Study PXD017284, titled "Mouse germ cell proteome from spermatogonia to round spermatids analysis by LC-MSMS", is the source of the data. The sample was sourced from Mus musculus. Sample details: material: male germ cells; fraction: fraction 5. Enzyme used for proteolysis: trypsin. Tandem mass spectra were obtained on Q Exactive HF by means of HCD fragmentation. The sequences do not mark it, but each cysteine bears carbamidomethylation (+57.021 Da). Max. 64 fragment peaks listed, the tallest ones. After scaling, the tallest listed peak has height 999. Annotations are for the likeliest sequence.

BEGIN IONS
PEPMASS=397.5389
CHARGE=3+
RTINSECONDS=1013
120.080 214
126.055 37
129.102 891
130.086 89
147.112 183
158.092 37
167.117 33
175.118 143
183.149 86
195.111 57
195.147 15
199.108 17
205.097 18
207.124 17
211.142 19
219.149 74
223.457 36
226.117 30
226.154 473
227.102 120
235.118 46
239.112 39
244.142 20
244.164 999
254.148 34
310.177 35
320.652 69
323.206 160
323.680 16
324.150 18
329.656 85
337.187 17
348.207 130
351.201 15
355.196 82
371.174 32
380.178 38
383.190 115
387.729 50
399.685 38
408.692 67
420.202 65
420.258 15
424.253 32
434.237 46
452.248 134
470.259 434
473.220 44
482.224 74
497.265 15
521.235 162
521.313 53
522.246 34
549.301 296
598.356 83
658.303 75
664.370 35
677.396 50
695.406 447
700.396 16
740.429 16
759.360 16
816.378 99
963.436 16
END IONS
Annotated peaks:
- 175.118: y1
- 420.202: y3
- 658.303: y5
- 329.656: y5++
- 759.360: y6
- 380.178: y6++
- 816.378: y7
- 408.692: y7++
- 963.436: y8
- 482.224: y8++
- 158.092: y1-NH3
- 320.652: y5-H2O++
- 371.174: y6-H2O++
- 399.685: y7-H2O++
- 473.220: y8-H2O++
- 211.142: b2-NH3
- 120.080: Imm-F
Leading candidate: KVFGTHTNMR, probability 99%
Mods: none | Chemical formula: C51H83N17O14S | Mass error: -6.5 ppm | Explained intensity: 16% | Neutral mass: 1189.595 Da